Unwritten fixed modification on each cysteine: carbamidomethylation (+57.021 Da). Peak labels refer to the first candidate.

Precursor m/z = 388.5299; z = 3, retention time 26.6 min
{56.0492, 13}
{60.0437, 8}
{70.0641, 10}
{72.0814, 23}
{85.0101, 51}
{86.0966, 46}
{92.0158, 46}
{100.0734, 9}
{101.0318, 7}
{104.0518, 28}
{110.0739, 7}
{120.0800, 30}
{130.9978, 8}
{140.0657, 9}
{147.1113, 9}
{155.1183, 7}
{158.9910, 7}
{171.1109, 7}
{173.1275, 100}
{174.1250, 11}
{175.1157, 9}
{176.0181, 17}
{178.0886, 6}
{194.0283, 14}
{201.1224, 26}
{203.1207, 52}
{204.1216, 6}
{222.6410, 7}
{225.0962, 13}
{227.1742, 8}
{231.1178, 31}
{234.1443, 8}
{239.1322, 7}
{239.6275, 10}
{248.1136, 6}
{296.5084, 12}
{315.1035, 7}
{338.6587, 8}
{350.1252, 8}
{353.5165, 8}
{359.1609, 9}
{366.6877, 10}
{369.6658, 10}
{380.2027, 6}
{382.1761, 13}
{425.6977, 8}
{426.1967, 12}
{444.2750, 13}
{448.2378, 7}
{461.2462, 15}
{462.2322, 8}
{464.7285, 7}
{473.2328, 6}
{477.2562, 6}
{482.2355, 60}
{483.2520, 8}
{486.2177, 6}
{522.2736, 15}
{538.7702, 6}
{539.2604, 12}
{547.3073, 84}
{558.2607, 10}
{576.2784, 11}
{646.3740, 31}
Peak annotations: y1 = 175.1157, y4 = 539.2604, y5^2 = 338.6587, y6^2 = 382.1761, y7^2 = 425.6977, y8^2 = 482.2355, y9^2 = 538.7702, b2 = 201.1224, y3-17 = 359.1609, y8-18^2 = 473.2328, a1 = 60.0437, a2 = 173.1275, Imm-L/I = 86.0966, Imm-H = 110.0739
Peptide call: SLLSSHYSNR (0.99)
Modified residues: none | Monoisotopic mass: 1162.5731 Da | Precursor mass error: -4.5 ppm | Share of listed intensity explained: 30% | Backbone bonds with an ion: 7 of 9 | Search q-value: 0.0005

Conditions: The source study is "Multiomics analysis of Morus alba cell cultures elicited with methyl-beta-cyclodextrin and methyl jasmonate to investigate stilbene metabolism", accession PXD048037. Origin (species): Morus alba. Sample conditions: material: suspension culture cells; extract: total protein, phenol extraction, tryptic digest. Proteins were cut into peptides with trypsin. Tandem mass spectra were obtained on 6550 iFunnel Q-TOF LC/MS by means of CID fragmentation.